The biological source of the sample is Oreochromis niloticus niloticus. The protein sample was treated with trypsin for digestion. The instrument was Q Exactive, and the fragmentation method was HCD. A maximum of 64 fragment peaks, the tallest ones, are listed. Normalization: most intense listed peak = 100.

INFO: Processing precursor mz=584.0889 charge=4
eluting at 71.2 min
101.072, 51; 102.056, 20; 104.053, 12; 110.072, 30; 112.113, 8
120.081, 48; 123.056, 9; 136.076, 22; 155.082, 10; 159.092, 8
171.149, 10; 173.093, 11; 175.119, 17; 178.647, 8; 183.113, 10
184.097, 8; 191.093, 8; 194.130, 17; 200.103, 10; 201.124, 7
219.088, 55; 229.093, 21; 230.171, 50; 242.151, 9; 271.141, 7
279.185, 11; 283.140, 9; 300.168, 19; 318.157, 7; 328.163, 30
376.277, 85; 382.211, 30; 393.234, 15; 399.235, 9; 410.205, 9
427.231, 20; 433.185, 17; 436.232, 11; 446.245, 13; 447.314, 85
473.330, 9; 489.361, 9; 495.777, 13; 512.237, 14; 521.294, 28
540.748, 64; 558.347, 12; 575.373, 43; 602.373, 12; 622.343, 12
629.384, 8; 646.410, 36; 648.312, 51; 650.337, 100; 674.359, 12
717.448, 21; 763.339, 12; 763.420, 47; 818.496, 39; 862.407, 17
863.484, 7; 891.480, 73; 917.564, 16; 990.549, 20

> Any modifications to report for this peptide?
Yes. The peptide carries the following: a TMT 6/10/11-plex tag on the N-terminus and a TMT 6/10/11-plex tag on K18.

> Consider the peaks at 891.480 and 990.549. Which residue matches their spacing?
They sit 99.069 apart, and that matches valine (V) (residue mass 99.068).

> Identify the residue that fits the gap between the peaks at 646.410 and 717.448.
The step is 71.038; alanine (A) has residue mass 71.037 and matches it.

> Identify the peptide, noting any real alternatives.
(tmt)-YQELQVVGGNVVTAAQAK(tmt)
Chance of being right: 0.99

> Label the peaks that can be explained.
376.28: y(1)+ +K(tmt), 447.31: y(2)+ +A, 575.37: y(3)+ +Q, 646.41: y(4)+ +A, 717.45: y(5)+ +A, 818.50: y(6)+ +T, 917.56: y(7)+ +V, 393.23: b(1)+ +(tmt)-Y, 521.29: b(2)+ +Q, 650.34: b(3)+ +E, 763.42: b(4)+ +L, 891.48: b(5)+ +Q, 990.55: b(6)+ +V, 558.35: y(3)-NH3+, 629.38: y(4)-NH3+, 622.34: a(3)+, 863.48: a(5)+, 155.08: int. TA-H2O, 173.09: int. TA, 183.11: int. VT-H2O, 200.10: int. AQ, 201.12: int. VT, 229.09: int. GGN, 242.15: int. LQ, 271.14: int. GNV, 328.16: int. VGGN, 101.07: Q immonium, 102.06: E immonium, 136.08: Y immonium, 230.17: intact tag

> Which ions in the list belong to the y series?
y1, y2, y3, y4, y5, y6 and y7.